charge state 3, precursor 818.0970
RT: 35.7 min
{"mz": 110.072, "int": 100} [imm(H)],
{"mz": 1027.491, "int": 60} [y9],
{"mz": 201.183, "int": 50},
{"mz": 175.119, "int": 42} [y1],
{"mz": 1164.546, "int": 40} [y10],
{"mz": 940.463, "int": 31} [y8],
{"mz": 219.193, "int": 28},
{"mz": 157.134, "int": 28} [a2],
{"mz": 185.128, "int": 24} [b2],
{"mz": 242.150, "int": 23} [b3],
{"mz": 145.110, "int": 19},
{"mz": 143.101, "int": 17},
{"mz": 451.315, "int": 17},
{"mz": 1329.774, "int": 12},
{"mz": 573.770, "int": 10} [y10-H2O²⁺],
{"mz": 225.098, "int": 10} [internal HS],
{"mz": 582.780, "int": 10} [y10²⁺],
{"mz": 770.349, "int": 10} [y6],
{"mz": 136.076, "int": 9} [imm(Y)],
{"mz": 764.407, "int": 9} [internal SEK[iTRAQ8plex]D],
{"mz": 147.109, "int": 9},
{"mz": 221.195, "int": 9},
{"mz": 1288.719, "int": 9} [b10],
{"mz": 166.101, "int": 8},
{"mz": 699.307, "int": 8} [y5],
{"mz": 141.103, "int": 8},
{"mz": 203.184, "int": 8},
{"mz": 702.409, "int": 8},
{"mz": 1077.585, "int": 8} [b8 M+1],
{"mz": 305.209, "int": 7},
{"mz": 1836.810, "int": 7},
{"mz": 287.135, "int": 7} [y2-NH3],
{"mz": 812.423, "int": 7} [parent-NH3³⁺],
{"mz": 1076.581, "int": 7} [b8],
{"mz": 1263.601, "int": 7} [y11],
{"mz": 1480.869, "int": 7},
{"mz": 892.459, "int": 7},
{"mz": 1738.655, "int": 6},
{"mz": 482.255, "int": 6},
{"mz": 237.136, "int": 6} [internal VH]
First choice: IAGASEK[iTRAQ8plex]DIVHSGLAYTMER
Conf.: 99%
Calculated monoisotopic mass: 2451.2735 Da | Mass error: -1.7 ppm | Share of listed intensity explained: 67% | Observed mass: 2451.269 Da

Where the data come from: Sample origin: Ctenopharyngodon idella. Digestion protease: trypsin. Instrument: Q Exactive.